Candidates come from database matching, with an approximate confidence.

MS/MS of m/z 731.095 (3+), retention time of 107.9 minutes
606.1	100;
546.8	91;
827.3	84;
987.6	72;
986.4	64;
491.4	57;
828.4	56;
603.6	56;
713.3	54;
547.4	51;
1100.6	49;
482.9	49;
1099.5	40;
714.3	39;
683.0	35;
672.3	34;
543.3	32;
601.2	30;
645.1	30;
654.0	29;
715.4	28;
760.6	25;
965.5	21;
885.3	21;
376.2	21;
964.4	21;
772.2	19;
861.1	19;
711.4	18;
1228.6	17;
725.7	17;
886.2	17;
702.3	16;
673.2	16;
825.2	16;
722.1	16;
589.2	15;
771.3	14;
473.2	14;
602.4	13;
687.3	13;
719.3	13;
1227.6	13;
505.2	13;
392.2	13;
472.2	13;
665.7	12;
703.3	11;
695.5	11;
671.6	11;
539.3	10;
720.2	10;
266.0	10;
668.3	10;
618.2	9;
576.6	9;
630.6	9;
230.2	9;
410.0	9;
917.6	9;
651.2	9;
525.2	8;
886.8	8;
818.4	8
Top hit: [TMT6plex]-LEEIIHQITNVEALIAR (high, 99%)
Elemental formula: C95[13C]4H168N25[15N]O29
Calculated mass: 2190.2575 Da
Explained intensity: 47%
Source protein: Rab3 GTPase-activating protein catalytic subunit (RAB3GAP1, Q15042)
Position in protein: 829-845
Taxon: Homo sapiens
Measured neutral mass: 2190.263 Da
Order not shown by the fragments: L1-E3, A13-R17
Explained peaks: 543.3 is y5+; 672.3 is y6+; 771.3 is y7+; 885.3 is y8+; 986.4 is y9+; 1099.5 is y10+; 1227.6 is y11+; 683.0 is y12++; 601.2 is b3+; 827.3 is b5+; 964.4 is b6+; 482.9 is b6++; 546.8 is b7++; 603.6 is b8++; 654.0 is b9++; 711.4 is b10++; 760.6 is b11++; 825.2 is b12++; 525.2 is y5-H2O+; 472.2 is y4+ or b2+; 602.4 is b3+ isotope; 673.2 is y6+ isotope; 828.4 is b5+ isotope

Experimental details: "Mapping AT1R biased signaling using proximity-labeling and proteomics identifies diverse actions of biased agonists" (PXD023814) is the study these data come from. Species of origin: Homo sapiens. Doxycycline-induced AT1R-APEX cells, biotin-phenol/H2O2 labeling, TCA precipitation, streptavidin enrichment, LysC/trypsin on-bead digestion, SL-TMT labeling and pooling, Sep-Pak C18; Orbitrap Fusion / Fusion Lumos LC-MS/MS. Recorded for this sample: material: cells (streptavidin-enriched proximity-labeled proteins); genotype: doxycycline-inducible AT1R-APEX overexpression; extract: biotin-streptavidin enrichment; method: TMT multiplexed labeling, Orbitrap. The protease here was trypsin. Peptide fragmentation: CID. Fragments were measured at unit resolution, so match them within 0.5 m/z.